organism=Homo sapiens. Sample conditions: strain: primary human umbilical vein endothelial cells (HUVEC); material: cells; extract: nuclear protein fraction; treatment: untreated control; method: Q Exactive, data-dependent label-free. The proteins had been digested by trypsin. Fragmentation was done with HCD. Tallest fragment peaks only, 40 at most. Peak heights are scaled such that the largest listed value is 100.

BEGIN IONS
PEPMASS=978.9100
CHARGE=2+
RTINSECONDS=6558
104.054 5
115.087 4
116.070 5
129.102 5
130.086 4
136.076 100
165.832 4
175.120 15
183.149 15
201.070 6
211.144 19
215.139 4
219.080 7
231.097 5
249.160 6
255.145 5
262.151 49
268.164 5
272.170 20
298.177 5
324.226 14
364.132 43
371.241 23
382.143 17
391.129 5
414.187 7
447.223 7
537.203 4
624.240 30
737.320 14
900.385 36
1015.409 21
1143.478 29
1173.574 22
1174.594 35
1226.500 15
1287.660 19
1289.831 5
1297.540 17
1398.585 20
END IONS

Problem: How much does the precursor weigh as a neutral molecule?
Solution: Result 1955.805 Da; calc: (m/z − 1.00728) × 2.

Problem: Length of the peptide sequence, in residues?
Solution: A total of 17 residues.

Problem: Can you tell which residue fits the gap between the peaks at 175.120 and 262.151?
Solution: A gap of 87.031 fits serine (S), residue mass 87.032.

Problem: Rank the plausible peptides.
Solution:
* MSYLTAM(ox)GADYLSC(cam)DSR [0.99]

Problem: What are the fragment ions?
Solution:
175.120 → y1
262.151 → y2
537.203 → y4
624.240 → y5
737.320 → y6
900.385 → y7
1015.409 → y8
1143.478 → y10
219.080 → b2
382.143 → b3
1297.540 → y12-CH4SO
1398.585 → y13-CH4SO
201.070 → b2-H2O
364.132 → b3-H2O
215.139 → int. LT
391.129 → int. M(ox)GAD
104.054 → Imm-M
136.076 → Imm-Y

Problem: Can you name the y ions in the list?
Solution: y1, y2, y4, y5, y6, y7, y8 and y10.

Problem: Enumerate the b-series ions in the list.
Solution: b2 and b3.

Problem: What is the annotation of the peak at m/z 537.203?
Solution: The signal at m/z 537.203 corresponds to y4, namely the last 4 residues (CDSR), charge 1+.

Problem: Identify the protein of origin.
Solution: Tight junction protein 2 (TJP2, Q9UDY2), residues 901 to 917.